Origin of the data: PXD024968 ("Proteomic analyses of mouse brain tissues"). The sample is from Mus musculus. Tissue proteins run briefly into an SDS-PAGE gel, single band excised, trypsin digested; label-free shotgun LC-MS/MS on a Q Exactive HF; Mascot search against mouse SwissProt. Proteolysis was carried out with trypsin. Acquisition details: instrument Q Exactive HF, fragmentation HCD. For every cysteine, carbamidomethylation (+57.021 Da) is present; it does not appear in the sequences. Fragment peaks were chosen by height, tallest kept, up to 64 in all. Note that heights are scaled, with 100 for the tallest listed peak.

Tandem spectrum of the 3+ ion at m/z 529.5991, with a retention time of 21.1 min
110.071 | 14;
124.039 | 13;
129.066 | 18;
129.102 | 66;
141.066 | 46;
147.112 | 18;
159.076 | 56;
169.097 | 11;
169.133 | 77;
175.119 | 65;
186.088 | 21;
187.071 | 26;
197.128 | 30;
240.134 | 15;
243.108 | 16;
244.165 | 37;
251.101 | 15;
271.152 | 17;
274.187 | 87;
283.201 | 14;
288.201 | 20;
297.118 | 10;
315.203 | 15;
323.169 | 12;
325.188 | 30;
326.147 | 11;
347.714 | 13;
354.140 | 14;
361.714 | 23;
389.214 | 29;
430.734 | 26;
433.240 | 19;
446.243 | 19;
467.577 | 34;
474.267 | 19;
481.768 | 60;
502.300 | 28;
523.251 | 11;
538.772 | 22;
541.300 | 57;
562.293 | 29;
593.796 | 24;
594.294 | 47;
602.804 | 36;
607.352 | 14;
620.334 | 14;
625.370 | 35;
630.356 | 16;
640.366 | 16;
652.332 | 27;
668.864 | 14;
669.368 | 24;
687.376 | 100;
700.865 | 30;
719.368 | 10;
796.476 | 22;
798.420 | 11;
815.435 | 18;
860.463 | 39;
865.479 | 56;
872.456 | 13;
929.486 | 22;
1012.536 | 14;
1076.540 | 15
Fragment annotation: 159.076 a2, 175.119 y1, 187.071 b2, 325.188 int. PVQ, 389.214 y3, 430.734 y7++, 467.577 y12+++, 538.772 y9++, 593.796 y10-H2O++, 594.294 y10-NH3++, 602.804 y10++, 620.334 y11-CH4SO++, 652.332 y11++, 668.864 y12-CH4SO++, 700.865 y12++, 860.463 y7, 1012.536 y9-CH4SO, 1076.540 y9
Assignment: GEPVQSEPVKM[Oxidation]VDR
Posterior probability: 0.98
Modified residues: oxidation on M11
Calculated mass: 1585.7770 Da
Explained intensity: 31%
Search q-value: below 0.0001
From protein: Titin (Ttn, A2ASS6)
Stretches of unproven order: G1-E2, S6-E7, P8-M11, V12-D13
Likely interfering peptide: GAGGQGQLDVR, charge 2, m/z 529.27; its peaks: 129.066 b2, 186.088 b3, 243.108 b4, 274.187 y2, 502.300 y4, 630.356 y5, 687.376 y6, 815.435 y7, 872.456 y8, 929.486 y9